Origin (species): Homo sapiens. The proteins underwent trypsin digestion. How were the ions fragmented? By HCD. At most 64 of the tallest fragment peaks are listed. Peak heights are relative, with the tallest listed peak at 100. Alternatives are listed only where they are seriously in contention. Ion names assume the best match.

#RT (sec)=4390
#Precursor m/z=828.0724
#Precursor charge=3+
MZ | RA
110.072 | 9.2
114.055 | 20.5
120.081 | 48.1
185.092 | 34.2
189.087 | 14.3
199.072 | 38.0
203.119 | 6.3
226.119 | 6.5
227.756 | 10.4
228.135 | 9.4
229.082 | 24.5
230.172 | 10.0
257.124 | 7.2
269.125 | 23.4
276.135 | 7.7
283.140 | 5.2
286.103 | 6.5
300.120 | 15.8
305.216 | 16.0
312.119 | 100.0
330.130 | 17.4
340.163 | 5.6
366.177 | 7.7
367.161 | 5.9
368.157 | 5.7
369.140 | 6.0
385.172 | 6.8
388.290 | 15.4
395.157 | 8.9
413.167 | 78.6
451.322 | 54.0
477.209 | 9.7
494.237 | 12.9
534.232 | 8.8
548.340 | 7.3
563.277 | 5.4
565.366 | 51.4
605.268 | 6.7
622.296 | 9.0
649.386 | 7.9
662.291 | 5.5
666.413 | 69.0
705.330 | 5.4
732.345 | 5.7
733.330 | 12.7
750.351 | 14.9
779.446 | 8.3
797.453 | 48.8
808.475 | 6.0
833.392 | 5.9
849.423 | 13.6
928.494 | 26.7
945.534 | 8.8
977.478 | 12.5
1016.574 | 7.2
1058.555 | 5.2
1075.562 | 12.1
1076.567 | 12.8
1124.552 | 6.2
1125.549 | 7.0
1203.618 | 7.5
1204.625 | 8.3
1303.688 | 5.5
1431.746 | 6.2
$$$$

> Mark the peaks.
y1 (451.322), y2 (565.366), y3 (666.413), y4 (797.453), y5 (928.494), y6 (1075.562), y7 (1203.618), b1 (114.055), b2 (229.082), b3 (330.130), y2-NH3 (548.340), y3-NH3 (649.386), y4-H2O (779.446), b3-H2O (312.119), b4-H2O (413.167), PQ internal (226.119), VQ internal (228.135), QGA internal (257.124), PNG internal (269.125), QF internal (276.135), GPQ internal (283.140), GPQG internal (340.163), PNGP internal (366.177), PNGPQ internal (494.237), immonium F (120.081), tag ion (305.216), y6 isotope (1076.567), y7 isotope (1204.625)

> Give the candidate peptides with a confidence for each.
#1 [+42.0106]-ADTTPNGPQGAGAVQFMMTNK[+304.2071]	very strong, 99%

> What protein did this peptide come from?
Transmembrane protein 33 (TMEM33, P57088), residues 2 to 22.